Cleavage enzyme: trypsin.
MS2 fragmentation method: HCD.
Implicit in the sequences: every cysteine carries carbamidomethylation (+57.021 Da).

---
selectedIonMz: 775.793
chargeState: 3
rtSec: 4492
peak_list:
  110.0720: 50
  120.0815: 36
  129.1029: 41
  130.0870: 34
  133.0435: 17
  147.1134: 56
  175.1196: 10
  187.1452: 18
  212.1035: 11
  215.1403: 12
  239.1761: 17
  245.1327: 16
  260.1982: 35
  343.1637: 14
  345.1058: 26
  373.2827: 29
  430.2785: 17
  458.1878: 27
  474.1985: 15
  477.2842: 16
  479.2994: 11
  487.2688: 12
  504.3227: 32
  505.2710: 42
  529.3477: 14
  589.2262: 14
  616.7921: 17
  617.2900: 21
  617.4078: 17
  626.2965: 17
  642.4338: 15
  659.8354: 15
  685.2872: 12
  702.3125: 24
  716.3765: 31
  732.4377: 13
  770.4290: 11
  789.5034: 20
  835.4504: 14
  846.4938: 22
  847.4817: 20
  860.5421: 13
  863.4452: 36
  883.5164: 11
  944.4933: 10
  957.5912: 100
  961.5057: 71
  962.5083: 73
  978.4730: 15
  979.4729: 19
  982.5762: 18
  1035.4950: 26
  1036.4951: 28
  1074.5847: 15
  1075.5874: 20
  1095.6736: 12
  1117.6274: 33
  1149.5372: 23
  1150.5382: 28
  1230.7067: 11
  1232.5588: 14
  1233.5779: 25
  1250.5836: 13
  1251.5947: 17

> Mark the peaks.
957.5912: y9 | 120.0815: immonium F | 1117.6274: y10 | 789.5034: y7 | 982.5762: b9 | 133.0435: immonium C(cam) | 430.2785: y4 | 642.4338: y6 | 529.3477: y5 | 860.5421: y8 | 1095.6736: b10 | 479.2994: y9^2 | 1230.7067: y11 | 175.1196: y1

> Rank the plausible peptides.
#1 LVKPSLCLALLCPAFLVGVVR [99%]